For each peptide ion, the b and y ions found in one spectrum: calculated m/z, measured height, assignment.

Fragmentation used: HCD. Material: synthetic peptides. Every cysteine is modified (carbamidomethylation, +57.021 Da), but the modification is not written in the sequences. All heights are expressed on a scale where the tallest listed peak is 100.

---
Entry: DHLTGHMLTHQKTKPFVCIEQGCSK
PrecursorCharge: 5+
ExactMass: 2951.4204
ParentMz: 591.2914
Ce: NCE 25
mz_values: [147.113, 234.145, 253.093, 290.131, 331.156, 354.653, 366.177, 394.175, 396.677, 411.195, 424.536, 451.197, 453.219, 467.225, 467.235, 524.246, 572.272, 579.255, 603.971, 658.012, 661.305, 708.298, 711.356, 721.035, 749.050, 764.715, 777.376, 792.065, 821.382, 841.424, 981.413]
intensity_values: [14, 17, 60, 8, 33, 6, 15, 10, 14, 16, 16, 63, 11, 17, 17, 11, 42, 100, 14, 26, 16, 99, 62, 17, 26, 19, 19, 24, 34, 14, 16]
ion: ["y1", "y2", "b2", "y5 2+", "b6 2+", "y6 2+", "b3", "y3", "b7 2+", "y7 2+", "b11 3+", "y4", "b8 2+", "b4", "b12 3+", "b5", "b10 2+", "y5", "y15 3+", "b17 3+", "b6", "y6", "b18 3+", "y18 3+", "b19 3+", "y19 3+", "y13 2+", "b20 3+", "y7", "y14 2+", "y8"]

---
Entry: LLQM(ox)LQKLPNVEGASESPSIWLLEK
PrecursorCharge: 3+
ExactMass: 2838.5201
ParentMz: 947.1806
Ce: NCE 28
mz_values: [147.113, 227.175, 276.155, 355.234, 389.239, 436.257, 492.799, 493.289, 502.324, 536.805, 598.347, 615.353, 647.881, 688.403, 712.403, 740.913, 743.412, 776.432, 801.487, 888.519, 928.475, 984.591, 985.017, 985.572, 1049.065, 1072.604, 1113.094, 1169.609, 1169.636, 1195.687, 1201.646, 1288.678, 1294.755, 1359.715, 1416.737, 1423.798, 1545.780, 1644.848, 1855.944]
intensity_values: [10, 12, 10, 16, 18, 3, 4, 13, 11, 4, 12, 13, 11, 32, 5, 8, 17, 4, 6, 4, 17, 57, 4, 100, 6, 49, 6, 7, 7, 6, 27, 47, 8, 16, 37, 3, 18, 2, 3]
ion: ["y1", "b2", "y2", "b3", "y3", "b7 2+", "b8 2+", "y8 2+", "y4", "y9 2+", "b10 2+", "b5", "b11 2+", "y5", "b12 2+", "b13 2+", "b6", "b14 2+", "y6", "y7", "y17 2+", "b8", "y18 2+", "y8", "y19 2+", "y9", "y20 2+", "b21 2+", "y21 2+", "b10", "y10", "y11", "b11", "y12", "y13", "b12", "y14", "y15", "y17"]

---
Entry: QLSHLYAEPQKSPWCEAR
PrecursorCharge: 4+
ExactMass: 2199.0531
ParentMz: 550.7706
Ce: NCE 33
mz_values: [175.119, 242.150, 246.156, 375.199, 409.684, 420.205, 453.200, 466.241, 517.248, 535.229, 579.325, 629.803, 721.309, 729.843, 811.375, 813.425, 818.361, 905.393, 942.468, 1033.488]
intensity_values: [24, 5, 25, 17, 19, 39, 10, 11, 18, 60, 12, 98, 28, 15, 9, 7, 100, 74, 7, 39]
ion: ["y1", "b2", "y2", "y3", "y6 2+", "y10 3+", "y7 2+", "b4", "y8 2+", "y4", "b5", "y10 2+", "y5", "y12 2+", "y13 2+", "b7", "y6", "y7", "b8", "y8"]